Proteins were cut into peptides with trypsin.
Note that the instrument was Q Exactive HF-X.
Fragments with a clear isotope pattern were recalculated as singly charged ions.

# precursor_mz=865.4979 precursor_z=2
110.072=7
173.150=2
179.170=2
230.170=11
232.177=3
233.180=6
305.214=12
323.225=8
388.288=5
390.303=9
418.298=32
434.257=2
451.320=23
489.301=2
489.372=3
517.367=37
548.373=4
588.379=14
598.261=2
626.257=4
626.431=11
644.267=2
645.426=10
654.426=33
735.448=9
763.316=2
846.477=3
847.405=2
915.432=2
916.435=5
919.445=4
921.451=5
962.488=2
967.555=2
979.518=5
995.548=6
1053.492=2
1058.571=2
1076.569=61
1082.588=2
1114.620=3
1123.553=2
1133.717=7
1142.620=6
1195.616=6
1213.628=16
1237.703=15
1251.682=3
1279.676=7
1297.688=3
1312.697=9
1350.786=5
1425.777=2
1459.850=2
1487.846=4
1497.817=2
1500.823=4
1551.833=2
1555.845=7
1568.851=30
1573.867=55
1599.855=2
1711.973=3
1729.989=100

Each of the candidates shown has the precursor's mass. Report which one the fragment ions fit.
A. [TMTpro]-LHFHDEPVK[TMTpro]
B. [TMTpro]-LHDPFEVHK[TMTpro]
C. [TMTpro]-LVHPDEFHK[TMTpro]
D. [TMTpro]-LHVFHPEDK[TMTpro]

C, that is, [TMTpro]-LVHPDEFHK[TMTpro]. Matching b and y ions: 4 for A, 6 for B, 13 for C and 6 for D.

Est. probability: 0.99
Peak labels:
mz,ion
1729.989,parent
1076.569,y6
517.367,b2
654.426,b3
418.298,b1
451.320,y1
1213.628,y7
588.379,y2
305.214,whole tag
626.431,a3
1312.697,y8
390.303,a1
735.448,y3
110.072,H immonium
1279.676,b8
1195.616,y7-H2O
1142.620,b7
995.548,b6
979.518,y5
626.257,int(PDEFH)
489.372,a2
1251.682,a8
846.477,y4-H2O
1114.620,a7
967.555,a6
962.488,y5-NH3